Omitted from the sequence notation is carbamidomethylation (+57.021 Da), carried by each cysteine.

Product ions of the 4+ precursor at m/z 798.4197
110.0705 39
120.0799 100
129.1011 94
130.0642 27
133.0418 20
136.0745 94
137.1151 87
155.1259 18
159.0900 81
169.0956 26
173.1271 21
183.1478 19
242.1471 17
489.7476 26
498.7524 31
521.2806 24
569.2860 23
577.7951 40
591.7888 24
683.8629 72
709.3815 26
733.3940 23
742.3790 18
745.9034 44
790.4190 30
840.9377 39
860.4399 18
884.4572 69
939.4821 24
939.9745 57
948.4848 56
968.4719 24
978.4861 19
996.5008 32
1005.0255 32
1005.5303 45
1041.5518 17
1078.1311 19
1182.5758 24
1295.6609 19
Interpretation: LRHLCTNTWIQSTNVPIDIEEERPIR
Conf.: high, 90%
Modified residues: only the fixed ones; Chemical formula: C138H224N42O43S; Monoisotopic mass: 3189.6353 Da; Protein match: Inositol 1,4,5-trisphosphate-gated calcium channel ITPR3 (ITPR3, Q14573); Protein positions: 389-414; Precursor neutral mass: 3189.650 Da; Stretches of unproven order: L1-T8, P16-D18, I19-P24, I25-R26
Ion assignments:
1041.55  y8
521.28  y8²⁺
683.86  y11²⁺ +PID
733.39  y12²⁺ +V
790.42  y13²⁺ +N
840.94  y14²⁺ +T
884.46  y15²⁺ +S
948.48  y16²⁺ +Q
1005.03  y17²⁺ +I
996.50  b8
498.75  b8²⁺
1182.58  b9 +W
591.79  b9²⁺
1295.66  b10 +I
968.47  b24³⁺
939.48  y16-H2O²⁺
939.97  y16-NH3²⁺
978.49  b8-H2O
489.75  b8-H2O²⁺
242.15  int IQ
110.07  H immonium
133.04  C(cam) immonium
159.09  W immonium
1005.53  y17²⁺ isotope

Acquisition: The biological material was derived from Homo sapiens. Primary human proximal tubular epithelial cells treated with hormones; lysates mixed with heavy SILAC spike-in standard, digested, fractionated (about 9 fractions per sample), analysed by LC-MS/MS on a Q Exactive. Sample conditions: material: primary proximal tubular epithelial cells; method: SILAC spike-in (heavy reference), Q Exactive. The method of fragmentation was HCD.